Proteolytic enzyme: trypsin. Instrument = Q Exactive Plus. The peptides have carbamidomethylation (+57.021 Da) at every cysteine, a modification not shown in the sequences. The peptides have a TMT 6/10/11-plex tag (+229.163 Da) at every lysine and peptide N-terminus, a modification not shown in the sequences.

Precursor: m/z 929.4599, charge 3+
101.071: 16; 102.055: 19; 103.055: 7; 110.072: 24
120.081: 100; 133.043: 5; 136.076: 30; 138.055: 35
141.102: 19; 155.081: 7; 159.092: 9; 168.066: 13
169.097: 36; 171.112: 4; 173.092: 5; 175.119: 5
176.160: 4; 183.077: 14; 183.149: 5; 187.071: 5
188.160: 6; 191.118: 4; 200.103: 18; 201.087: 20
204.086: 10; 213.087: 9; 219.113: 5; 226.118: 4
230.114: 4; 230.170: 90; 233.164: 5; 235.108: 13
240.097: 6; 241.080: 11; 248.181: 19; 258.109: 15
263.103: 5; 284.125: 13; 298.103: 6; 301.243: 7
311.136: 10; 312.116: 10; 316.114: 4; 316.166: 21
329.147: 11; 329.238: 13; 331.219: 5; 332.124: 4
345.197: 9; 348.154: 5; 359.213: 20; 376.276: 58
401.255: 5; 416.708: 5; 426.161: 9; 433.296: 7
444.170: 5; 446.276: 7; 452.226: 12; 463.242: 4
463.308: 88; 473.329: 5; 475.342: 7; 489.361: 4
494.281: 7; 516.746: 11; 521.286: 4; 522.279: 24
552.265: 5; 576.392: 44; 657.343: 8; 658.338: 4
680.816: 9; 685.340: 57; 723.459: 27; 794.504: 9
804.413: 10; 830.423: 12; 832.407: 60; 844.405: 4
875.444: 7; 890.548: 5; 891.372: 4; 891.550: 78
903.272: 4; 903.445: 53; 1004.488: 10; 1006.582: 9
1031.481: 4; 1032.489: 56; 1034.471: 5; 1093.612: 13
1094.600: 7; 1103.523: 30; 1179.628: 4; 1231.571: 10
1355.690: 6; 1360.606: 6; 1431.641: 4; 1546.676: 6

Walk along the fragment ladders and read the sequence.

Given a precursor m/z of 929.4599 and a charge of 3+, the neutral mass equals 2785.358 Da.

Series: y; read from: C-terminus; start: water plus a proton (19.018):
y1 376.276: +357.258 = K(+229.16)
y2 463.308: +87.032 = S
y3 576.392: +113.084 = L/I
y4 723.459: +147.067 = F
y5 794.504: +71.045 = A
y6 891.550: +97.046 = P
y7 1006.582: +115.032 = D
y8 1093.612: +87.030 = S
Last y ion to MH+: 1692.75 = an unread stretch

From a start of one proton (1.007), the b ions read from the N-terminal end:
b1 359.213: +358.206 = E with the terminal +229.16
b2 522.279: +163.066 = Y
b3 685.340: +163.061 = Y
b4 832.407: +147.067 = F
b5 903.445: +71.038 = A
b6 1032.489: +129.044 = E
b7 1103.523: +71.034 = A
b8 1231.571: +128.048 = Q
b ion 1546.676: +315.105 = possibly E + W

The complement of y 1093.612 lies 147.08 from b 1546.676: F

What the steps support is EYYFAEAQ(315.105 Da)FSDPAFLSK; they leave the rest open. Leu and Ile weigh the same, so both are written L.

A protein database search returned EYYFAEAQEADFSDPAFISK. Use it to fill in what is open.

EAD weighs 315.107, for the gap of 315.105.
Total: 2785.353 Da calculated, 2785.358 Da from the precursor.

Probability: 99%
Assigned peaks:
120.081  Imm-F
230.170  intact tag
463.308  y2
891.550  y6
832.407  b4
376.276  y1
685.340  b3
1032.489  b6
903.445  b5
576.392  y3
169.097  PA internal
136.076  Imm-Y
1103.523  b7
723.459  y4
522.279  b2
316.166  PAF internal
201.087  AE internal
359.213  b1
141.102  PA-CO internal
102.055  Imm-E
200.103  AQ internal
101.071  Imm-Q
258.109  QE internal
183.077  AE-H2O internal
235.108  FS internal
1093.612  y8
284.125  DPA internal
329.147  EAQ internal
1231.571  b8
804.413  a4
1004.488  a6
311.136  YF internal
1006.582  y7
794.504  y5
213.087  DP internal
657.343  a3
446.276  y6 2+
875.444  a5
494.281  a2
1546.676  b11
298.103  EAD-H2O internal
240.097  QE-H2O internal
331.219  a1
173.092  AE-CO internal
219.113  FA internal
444.170  QEAD internal
263.103  DF internal
187.071  AD internal
348.154  FAE internal
230.114  QE-CO internal
191.118  FA-CO internal
316.114  EAD internal